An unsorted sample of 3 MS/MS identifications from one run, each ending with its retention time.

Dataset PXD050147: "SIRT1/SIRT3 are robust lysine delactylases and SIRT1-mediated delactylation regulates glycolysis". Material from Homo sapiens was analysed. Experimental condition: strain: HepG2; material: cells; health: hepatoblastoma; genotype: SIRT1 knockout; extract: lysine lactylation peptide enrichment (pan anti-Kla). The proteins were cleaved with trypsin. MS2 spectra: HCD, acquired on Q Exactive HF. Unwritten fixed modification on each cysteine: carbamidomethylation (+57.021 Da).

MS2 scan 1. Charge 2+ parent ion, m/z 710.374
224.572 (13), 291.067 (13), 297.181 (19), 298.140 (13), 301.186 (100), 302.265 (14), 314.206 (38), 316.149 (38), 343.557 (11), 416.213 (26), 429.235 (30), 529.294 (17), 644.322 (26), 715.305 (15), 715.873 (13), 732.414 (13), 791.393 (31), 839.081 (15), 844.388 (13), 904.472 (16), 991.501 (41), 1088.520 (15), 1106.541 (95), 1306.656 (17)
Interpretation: LK[+72.0211]DSLFDLDGPK (0.90)
Fragment ions: 301.186 [y3], 416.213 [y4], 529.294 [y5], 644.322 [y6], 791.393 [y7], 904.472 [y8], 991.501 [y9], 1106.541 [y10], 1306.656 [y11], 314.206 [b2], 429.235 [b3], 1088.520 [y10-H2O], 297.181 [b2-NH3], 316.149 [int(K[+72.0211]D)]
Elution time: 92.4 minutes

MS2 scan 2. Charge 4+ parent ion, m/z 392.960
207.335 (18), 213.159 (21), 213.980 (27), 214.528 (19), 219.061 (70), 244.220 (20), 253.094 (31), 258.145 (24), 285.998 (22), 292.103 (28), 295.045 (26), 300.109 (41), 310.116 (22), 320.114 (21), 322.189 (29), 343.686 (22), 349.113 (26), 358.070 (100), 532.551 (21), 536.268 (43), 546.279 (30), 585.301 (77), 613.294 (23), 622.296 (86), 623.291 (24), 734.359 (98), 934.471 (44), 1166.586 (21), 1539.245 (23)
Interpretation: LVIGDHK[+72.0211]STSHFR (0.90)
Fragment ions: 322.189 [y2], 546.279 [y4], 734.359 [y6], 934.471 [y7], 536.268 [y8++], 622.296 [y10++], 213.159 [b2], 613.294 [y10-H2O++], 310.116 [int(GDH)]
Elution time: 31.4 minutes

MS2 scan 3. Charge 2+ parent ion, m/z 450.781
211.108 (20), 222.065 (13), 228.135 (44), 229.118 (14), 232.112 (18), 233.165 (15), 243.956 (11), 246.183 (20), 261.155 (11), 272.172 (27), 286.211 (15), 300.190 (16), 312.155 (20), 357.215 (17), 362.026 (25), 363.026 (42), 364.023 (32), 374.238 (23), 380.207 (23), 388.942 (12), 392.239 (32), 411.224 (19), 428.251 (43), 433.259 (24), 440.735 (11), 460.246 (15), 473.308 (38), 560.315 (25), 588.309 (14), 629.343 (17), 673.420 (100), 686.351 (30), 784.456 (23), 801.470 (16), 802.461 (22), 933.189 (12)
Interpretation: VQK[+72.0211]VQVK (0.90)
Fragment ions: 246.183 [y2], 374.238 [y3], 473.308 [y4], 673.420 [y5], 801.470 [y6], 228.135 [b2], 428.251 [b3], 357.215 [y3-NH3], 784.456 [y6-NH3], 211.108 [b2-NH3], 411.224 [b3-NH3], 300.190 [int(K[+72.0211]V)]
Elution time: 16.3 minutes